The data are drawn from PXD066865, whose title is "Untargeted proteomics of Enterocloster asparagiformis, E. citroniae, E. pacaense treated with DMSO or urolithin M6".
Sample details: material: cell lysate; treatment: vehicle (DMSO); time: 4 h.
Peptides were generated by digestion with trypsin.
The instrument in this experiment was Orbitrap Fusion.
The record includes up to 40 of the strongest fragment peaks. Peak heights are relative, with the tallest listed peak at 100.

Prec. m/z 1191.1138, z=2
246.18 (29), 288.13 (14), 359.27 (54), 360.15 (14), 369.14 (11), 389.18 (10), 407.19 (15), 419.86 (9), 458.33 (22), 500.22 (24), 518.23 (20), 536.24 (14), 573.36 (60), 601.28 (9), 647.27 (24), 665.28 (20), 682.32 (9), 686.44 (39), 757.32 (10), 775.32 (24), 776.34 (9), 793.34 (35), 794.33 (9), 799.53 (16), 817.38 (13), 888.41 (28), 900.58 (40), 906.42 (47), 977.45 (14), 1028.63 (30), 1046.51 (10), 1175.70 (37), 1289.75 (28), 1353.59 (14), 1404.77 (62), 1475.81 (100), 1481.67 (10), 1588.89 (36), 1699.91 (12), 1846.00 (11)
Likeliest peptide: ASFTEEQLADNFQTLIDVIVK
Confidence: high
Modified residues: none | Calculated monoisotopic mass: 2380.2162 Da | Mass error: -1.3 ppm | Bond coverage: 16 of 20 | Taxon: Enterocloster citroniae
Annotated peaks: y2 at 246.18 | b3-H2O at 288.13 | y3 at 359.27 | b4-H2O at 389.18 | b4 at 407.19 | y4 at 458.33 | b5-H2O at 518.23 | b5 at 536.24 | y5 at 573.36 | b6-H2O at 647.27 | b6 at 665.28 | y6 at 686.44 | b7-H2O at 775.32 | b7 at 793.34 | y7 at 799.53 | b8-H2O at 888.41 | y8 at 900.58 | b8 at 906.42 | b9 at 977.45 | y9 at 1028.63 | y10 at 1175.70 | y11 at 1289.75 | b12 at 1353.59 | y12 at 1404.77 | y13 at 1475.81 | b13 at 1481.67 | y14 at 1588.89 | y15-NH3 at 1699.91 | y16 at 1846.00